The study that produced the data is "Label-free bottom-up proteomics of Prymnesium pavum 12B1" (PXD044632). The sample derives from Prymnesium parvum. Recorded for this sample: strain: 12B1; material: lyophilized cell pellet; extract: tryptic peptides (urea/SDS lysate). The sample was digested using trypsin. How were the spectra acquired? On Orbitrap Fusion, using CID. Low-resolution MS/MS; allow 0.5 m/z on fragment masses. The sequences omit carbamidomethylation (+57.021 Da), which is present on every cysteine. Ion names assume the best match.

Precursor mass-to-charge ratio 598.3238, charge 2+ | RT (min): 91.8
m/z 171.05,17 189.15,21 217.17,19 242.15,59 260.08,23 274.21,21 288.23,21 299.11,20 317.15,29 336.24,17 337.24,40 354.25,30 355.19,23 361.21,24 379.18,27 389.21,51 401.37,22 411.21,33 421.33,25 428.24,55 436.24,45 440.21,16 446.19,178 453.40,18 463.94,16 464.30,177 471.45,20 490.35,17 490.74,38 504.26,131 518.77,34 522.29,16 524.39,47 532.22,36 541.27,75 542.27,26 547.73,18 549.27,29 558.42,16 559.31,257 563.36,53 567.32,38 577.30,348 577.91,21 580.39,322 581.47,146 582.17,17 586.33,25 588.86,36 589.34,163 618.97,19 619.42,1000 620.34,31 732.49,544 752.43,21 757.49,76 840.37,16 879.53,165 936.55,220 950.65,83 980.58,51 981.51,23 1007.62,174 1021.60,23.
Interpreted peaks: y2 +VR (274.21); y3 +F (421.33); y5 +PT (619.42); y6 +L (732.49); y7 +F (879.53); y8 +G (936.55); y9 +A (1007.62); b2 +TS (189.15); b3 +A (260.08); b4 +G (317.15); b5 +F (464.30); b6 +L (577.30); b10 (1021.60); b3-H2O (242.15); b4-H2O (299.11); b5-H2O (446.19); b6-H2O (559.31); b8-H2O (757.49); a5 (436.24); y9++ or y4-H2O (504.26); p-H2O++ (589.34); y5 M+1 (620.34)
Leading candidate: TSAGFLPTFVR (99%)
PTMs: none
Molecular formula: C56H86N14O15
Precursor error: -5.6 ppm
Share of listed intensity explained: 69%
Bond coverage: 8 of 10